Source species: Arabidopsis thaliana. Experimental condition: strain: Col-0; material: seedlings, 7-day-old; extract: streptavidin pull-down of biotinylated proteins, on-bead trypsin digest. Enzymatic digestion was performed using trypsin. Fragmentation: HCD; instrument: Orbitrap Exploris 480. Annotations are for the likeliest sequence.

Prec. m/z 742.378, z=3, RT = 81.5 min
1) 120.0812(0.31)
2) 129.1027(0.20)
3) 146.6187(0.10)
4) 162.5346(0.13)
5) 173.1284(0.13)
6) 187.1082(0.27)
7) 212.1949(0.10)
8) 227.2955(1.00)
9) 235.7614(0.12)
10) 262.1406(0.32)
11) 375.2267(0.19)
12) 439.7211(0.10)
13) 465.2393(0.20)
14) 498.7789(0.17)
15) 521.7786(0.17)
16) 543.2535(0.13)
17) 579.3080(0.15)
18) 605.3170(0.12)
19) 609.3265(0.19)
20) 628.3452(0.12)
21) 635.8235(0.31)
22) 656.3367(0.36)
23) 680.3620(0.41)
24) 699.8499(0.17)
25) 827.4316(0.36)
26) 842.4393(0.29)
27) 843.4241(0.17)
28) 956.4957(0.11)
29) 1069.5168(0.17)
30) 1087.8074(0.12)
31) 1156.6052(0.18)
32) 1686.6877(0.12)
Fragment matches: immonium F = 120.08; y_1-H2O = 129.10; y_2 = 262.14; y_3 = 375.23; b_7^2+ = 465.24; b_8^2+ = 521.78; b_4 = 543.25; y_5 = 609.33; a_5 = 628.35; b_10^2+ = 635.82; b_5 = 656.34; y_6 = 680.36; b_11^2+ = 699.85; y_7 = 827.43; b_6 = 842.44; b_14-H2O^2+ = 843.42; b_9 = 1156.61
Peptide: EREQIK(cm)SLNNQFASFIDK
Reliability: likely